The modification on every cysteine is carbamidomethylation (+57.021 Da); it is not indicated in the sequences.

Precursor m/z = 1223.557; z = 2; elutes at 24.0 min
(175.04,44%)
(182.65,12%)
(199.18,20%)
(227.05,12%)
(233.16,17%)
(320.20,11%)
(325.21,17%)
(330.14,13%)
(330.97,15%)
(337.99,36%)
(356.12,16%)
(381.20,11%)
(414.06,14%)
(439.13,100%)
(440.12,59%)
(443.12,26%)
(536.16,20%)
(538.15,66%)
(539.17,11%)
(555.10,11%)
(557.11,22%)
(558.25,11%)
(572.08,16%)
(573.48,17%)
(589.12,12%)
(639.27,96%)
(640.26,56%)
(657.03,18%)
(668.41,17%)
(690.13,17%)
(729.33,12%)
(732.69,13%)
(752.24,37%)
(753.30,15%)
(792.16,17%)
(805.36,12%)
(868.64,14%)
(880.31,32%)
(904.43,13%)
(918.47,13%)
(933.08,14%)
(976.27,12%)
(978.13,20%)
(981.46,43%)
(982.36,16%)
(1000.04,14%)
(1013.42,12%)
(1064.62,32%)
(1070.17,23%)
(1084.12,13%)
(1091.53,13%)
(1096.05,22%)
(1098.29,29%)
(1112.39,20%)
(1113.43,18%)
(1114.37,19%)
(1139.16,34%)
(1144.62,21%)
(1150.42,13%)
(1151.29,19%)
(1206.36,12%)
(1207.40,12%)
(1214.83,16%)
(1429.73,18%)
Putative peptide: LIEAEDNM(ox)NCQMTQITVTYR, 0.75 / LIEAEDNMNCQM(ox)TQITVTYR, 0.25
Source protein: Small nuclear ribonucleoprotein Sm D3 (SmD3, O44437)
Position in protein: 32-51
Species: Drosophila melanogaster
Precursor neutral mass: 2445.099 Da
Fragment matches under the best match: y1 = 175.04, a2 = 199.18, b2 = 227.05, y2 = 337.99, b3 = 356.12, y3 = 439.13, y4 = 538.15, y4 M+1 = 539.17, y5 = 639.27, y6 = 752.24, y6 M+1 = 753.30, y7 = 880.31, y8 = 981.46, y8 M+1 = 982.36, y9 = 1112.39, b10 = 1206.36, b10 M+1 = 1207.40

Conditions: Organisms in this study: Drosophila melanogaster and Homo sapiens. Experimental condition: strain: S2. Peptides were produced with trypsin as the protease. These spectra were measured on Orbitrap Fusion. The fragment scans are low resolution (about ±0.5 m/z).